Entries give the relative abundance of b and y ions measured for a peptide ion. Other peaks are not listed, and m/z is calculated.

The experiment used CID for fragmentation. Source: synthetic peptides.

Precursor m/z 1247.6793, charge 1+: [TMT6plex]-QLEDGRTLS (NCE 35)
358.229; 20 (b1),
471.313; 90 (b2),
476.283; 10 (y4),
533.304; 999 (y5),
600.355; 70 (b3),
648.331; 190 (y6),
715.382; 370 (b4),
772.404; 20 (b5),
777.374; 20 (y7),
890.458; 90 (y8),
928.505; 200 (b6),
1029.553; 150 (b7),
1142.637; 519 (b8)

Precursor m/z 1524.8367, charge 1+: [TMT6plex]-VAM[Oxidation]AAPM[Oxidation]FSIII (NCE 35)
547.311; 88 (b3),
592.370; 44 (y5),
618.348; 206 (b4),
689.385; 999 (b5),
786.438; 29 (b6),
836.459; 309 (y7),
907.496; 29 (y8),
933.474; 73 (b7),
1080.542; 191 (b8),
1125.568; 15 (y10),
1167.574; 294 (b9),
1196.605; 29 (y11),
1280.658; 632 (b10),
1393.742; 984 (b11)

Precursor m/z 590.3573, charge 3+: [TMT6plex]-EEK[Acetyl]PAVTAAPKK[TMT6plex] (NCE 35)
252.689; 10 (y2 2+),
301.215; 320 (y3 2+),
329.684; 240 (b3 2+),
336.734; 150 (y4 2+),
359.213; 80 (b1),
372.252; 140 (y5 2+),
376.276; 500 (y1),
378.210; 370 (b4 2+),
413.729; 410 (b5 2+),
422.776; 230 (y6 2+),
463.263; 310 (b6 2+),
472.311; 150 (y7 2+),
488.255; 150 (b2),
504.371; 569 (y2),
507.829; 120 (y8 2+),
513.787; 559 (b7 2+),
549.306; 220 (b8 2+),
556.355; 240 (y9 2+),
584.824; 559 (b9 2+),
601.423; 999 (y3),
633.351; 80 (b10 2+),
641.408; 609 (y10 2+),
658.361; 849 (b3),
672.461; 410 (y4),
697.398; 280 (b11 2+),
705.930; 100 (y11 2+),
743.498; 330 (y5),
755.414; 60 (b4),
826.451; 430 (b5),
844.545; 400 (y6),
925.519; 150 (b6),
943.614; 60 (y7),
1014.651; 20 (y8),
1026.567; 70 (b7),
1097.604; 40 (b8),
1111.704; 30 (y9),
1168.641; 80 (b9)

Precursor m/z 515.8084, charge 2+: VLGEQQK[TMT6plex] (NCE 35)
213.160; 180 (b2),
270.181; 70 (b3),
376.276; 999 (y1),
381.221; 60 (y4 2+),
399.224; 310 (b4),
409.732; 599 (y5 2+),
466.274; 500 (y6 2+),
504.334; 979 (y2),
527.282; 170 (b5),
632.393; 679 (y3),
655.341; 280 (b6),
761.435; 70 (y4),
818.457; 639 (y5)

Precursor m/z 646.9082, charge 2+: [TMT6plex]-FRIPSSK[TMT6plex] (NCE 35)
376.276; 390 (y1),
377.239; 220 (b1),
415.758; 10 (b5 2+),
458.793; 170 (y6 2+),
459.274; 120 (b6 2+),
463.308; 290 (y2),
533.340; 999 (b2),
550.340; 210 (y3),
743.477; 30 (b4),
760.477; 759 (y5),
830.509; 40 (b5),
916.578; 90 (y6),
917.541; 170 (b6)

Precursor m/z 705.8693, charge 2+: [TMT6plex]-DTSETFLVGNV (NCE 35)
232.129; 30 (y2),
289.151; 212 (y3),
345.197; 242 (b1),
388.219; 182 (y4),
446.245; 61 (b2),
501.303; 182 (y5),
533.277; 91 (b3),
648.372; 999 (y6),
662.319; 242 (b4),
749.419; 61 (y7),
763.367; 151 (b5),
878.462; 61 (y8),
910.436; 575 (b6),
1023.520; 757 (b7),
1066.542; 61 (y10),
1122.588; 878 (b8),
1179.609; 151 (b9)

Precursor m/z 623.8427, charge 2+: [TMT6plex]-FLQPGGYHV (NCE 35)
255.145; 140 (y2),
377.239; 50 (b1),
418.208; 20 (y3),
475.230; 20 (y4),
490.323; 90 (b2),
532.251; 20 (y5),
565.303; 999 (b8 2+),
618.381; 260 (b3),
629.304; 80 (y6),
715.434; 10 (b4),
772.456; 40 (b5),
829.477; 120 (b6),
870.447; 20 (y8),
992.540; 519 (b7)

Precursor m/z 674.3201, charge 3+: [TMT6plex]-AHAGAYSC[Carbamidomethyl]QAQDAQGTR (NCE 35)
219.637; 38 (b2 2+),
255.155; 58 (b3 2+),
276.167; 77 (y2),
283.666; 154 (b4 2+),
319.185; 192 (b5 2+),
333.188; 384 (y3),
388.188; 58 (y7 2+),
400.716; 154 (b6 2+),
423.707; 38 (y8 2+),
438.266; 115 (b2),
444.232; 384 (b7 2+),
461.247; 269 (y4),
509.303; 115 (b3),
524.248; 192 (b8 2+),
532.284; 403 (y5),
566.325; 58 (b4),
567.751; 192 (y10 2+),
588.277; 999 (b9 2+),
611.267; 230 (y11 2+),
623.795; 999 (b10 2+),
637.362; 288 (b5),
647.311; 577 (y6),
687.825; 77 (b11 2+),
692.799; 115 (y12 2+),
745.338; 269 (b12 2+),
775.369; 519 (y7),
780.857; 596 (b13 2+),
792.347; 154 (y15 2+),
800.425; 154 (b6),
844.886; 596 (b14 2+),
846.406; 557 (y8),
860.876; 38 (y16 2+),
887.457; 211 (b7),
923.921; 77 (b16 2+),
974.465; 115 (y9),
1047.488; 77 (b8),
1134.496; 58 (y10),
1175.547; 58 (b9),
1221.528; 58 (y11),
1512.650; 19 (y14)

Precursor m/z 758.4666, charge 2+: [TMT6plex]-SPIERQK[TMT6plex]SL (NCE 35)
317.202; 482 (b1),
430.779; 241 (y5 2+),
527.339; 103 (b3),
576.392; 172 (y3),
600.369; 655 (y8 2+),
649.403; 551 (b7 2+),
656.382; 758 (b4),
692.919; 999 (b8 2+),
704.450; 310 (y4),
812.483; 172 (b5),
860.552; 723 (y5),
940.541; 69 (b6),
989.594; 69 (y6),
1102.678; 34 (y7),
1199.731; 861 (y8)

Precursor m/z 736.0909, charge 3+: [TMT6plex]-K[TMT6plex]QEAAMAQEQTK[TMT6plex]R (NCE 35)
266.692; 95 (y2 2+),
381.245; 333 (y4 2+),
422.768; 285 (b3 2+),
445.766; 95 (y5 2+),
458.287; 428 (b4 2+),
493.805; 714 (b5 2+),
509.796; 143 (y6 2+),
532.377; 190 (y2),
545.314; 285 (y7 2+),
559.326; 856 (b6 2+),
587.428; 333 (b1),
594.844; 523 (b7 2+),
610.835; 143 (y8 2+),
633.424; 143 (y3),
646.353; 95 (y9 2+),
658.873; 571 (b8 2+),
681.872; 999 (y10 2+),
715.487; 380 (b2),
723.395; 143 (b9 2+),
746.393; 95 (y11 2+),
761.483; 190 (y4),
787.424; 238 (b10 2+),
810.422; 380 (y12 2+),
837.948; 95 (b11 2+),
844.529; 285 (b3),
890.526; 143 (y5),
915.566; 143 (b4),
986.604; 143 (b5),
1016.577; 999 (b12 2+),
1018.584; 666 (y6),
1089.621; 190 (y7),
1117.644; 190 (b6),
1188.681; 95 (b7),
1220.662; 95 (y8),
1291.699; 48 (y9),
1316.740; 95 (b8),
1362.736; 48 (y10),
1445.782; 143 (b9)

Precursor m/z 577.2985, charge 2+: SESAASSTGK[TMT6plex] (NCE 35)
217.082; 73 (b2),
304.114; 109 (b3),
354.708; 36 (y5 2+),
375.151; 73 (b4),
376.276; 236 (y1),
390.227; 36 (y6 2+),
425.745; 36 (y7 2+),
433.297; 999 (y2),
446.188; 272 (b5),
469.261; 254 (y8 2+),
533.220; 309 (b6),
534.345; 636 (y3),
620.252; 145 (b7),
621.377; 490 (y4),
708.409; 690 (y5),
721.300; 327 (b8),
778.321; 127 (b9),
779.446; 254 (y6),
850.483; 54 (y7),
937.515; 54 (y8)